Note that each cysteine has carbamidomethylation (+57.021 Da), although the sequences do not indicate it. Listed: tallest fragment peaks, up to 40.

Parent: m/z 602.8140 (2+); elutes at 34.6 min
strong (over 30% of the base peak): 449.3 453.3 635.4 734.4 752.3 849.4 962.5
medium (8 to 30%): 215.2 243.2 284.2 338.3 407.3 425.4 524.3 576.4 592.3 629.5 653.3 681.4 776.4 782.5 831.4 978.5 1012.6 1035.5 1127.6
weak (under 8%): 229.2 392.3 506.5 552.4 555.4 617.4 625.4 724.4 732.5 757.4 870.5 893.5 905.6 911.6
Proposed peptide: ELLDVWGSTGK (near certain)
Calculated mass: 1203.6136 Da
Precursor error: -0.1 ppm
Matched intensity: 63%
Bonds covered: 6 of 10
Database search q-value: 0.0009
Precursor neutral mass: 1203.613 Da
Stretches of unproven order: E1-L2, S8-K11
Peak assignments: 215.2 (a2), 243.2 (b2), 338.3 (b3-H2O), 392.3 (y4), 425.4 (y8++), 449.3 (y5), 453.3 (b4-H2O), 552.4 (b5-H2O), 617.4 (y6-H2O), 635.4 (y6), 734.4 (y7), 831.4 (y8-H2O), 849.4 (y8), 962.5 (y9)

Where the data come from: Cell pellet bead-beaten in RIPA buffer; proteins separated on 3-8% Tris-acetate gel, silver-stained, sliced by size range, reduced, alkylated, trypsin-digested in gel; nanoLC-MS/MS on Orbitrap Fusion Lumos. Digest: trypsin. Acquired on Orbitrap Fusion Lumos. MS2 resolution: low (0.5 m/z tolerance).